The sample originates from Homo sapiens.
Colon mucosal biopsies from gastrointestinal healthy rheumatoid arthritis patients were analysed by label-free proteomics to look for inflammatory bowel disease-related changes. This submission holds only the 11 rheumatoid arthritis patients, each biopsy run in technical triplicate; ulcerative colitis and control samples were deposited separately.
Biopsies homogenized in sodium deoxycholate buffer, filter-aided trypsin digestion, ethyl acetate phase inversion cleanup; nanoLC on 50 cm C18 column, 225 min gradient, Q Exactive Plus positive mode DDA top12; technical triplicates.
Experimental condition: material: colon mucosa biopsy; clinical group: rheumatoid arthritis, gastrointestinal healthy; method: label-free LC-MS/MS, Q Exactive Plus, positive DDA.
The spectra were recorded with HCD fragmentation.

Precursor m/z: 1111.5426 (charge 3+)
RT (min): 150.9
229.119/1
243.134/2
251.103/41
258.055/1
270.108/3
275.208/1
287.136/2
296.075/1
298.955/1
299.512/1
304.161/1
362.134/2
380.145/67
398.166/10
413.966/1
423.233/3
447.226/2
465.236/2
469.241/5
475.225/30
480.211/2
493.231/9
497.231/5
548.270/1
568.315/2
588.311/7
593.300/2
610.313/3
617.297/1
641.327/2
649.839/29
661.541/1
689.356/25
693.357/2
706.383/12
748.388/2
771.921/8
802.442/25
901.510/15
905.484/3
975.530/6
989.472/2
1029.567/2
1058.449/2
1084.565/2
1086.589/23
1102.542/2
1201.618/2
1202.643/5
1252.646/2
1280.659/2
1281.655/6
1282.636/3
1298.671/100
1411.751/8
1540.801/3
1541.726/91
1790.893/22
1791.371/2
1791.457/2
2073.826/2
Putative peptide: [Acetyl]-QEMVRAAASSSPERSYELPDGQVITIGNER
Assignment confidence: 90%
Runners-up: nothing close
Mods: acetylation on the N-terminus
Chemical formula: C139H226N42O51S
Error: -1.3 ppm
Taxon: Homo sapiens
Precursor neutral mass: 3331.606 Da
Order not shown by the fragments: Q1-R14, S15-Y16, G27-N28, E29-R30
Fragment annotation:
y(2): 304.16
y(4): 475.23
y(5): 588.31
y(6): 689.36
y(7): 802.44
y(8): 901.51
y(9): 1029.57
y(10): 1086.59
y(11): 1201.62
y(12): 1298.67
y(12)^2: 649.84
y(13): 1411.75
y(13)^2: 706.38
y(14): 1540.80
y(16): 1790.89
y(2)-NH3: 287.14
y(12)-H2O: 1280.66
y(12)-NH3: 1281.66
y(12)-NH3^2: 641.33
internal EL: 243.13
internal SY: 251.10
internal PDG: 270.11
internal SYE-H2O: 362.13
internal SYE: 380.15
internal PDGQ: 398.17
internal SYEL: 493.23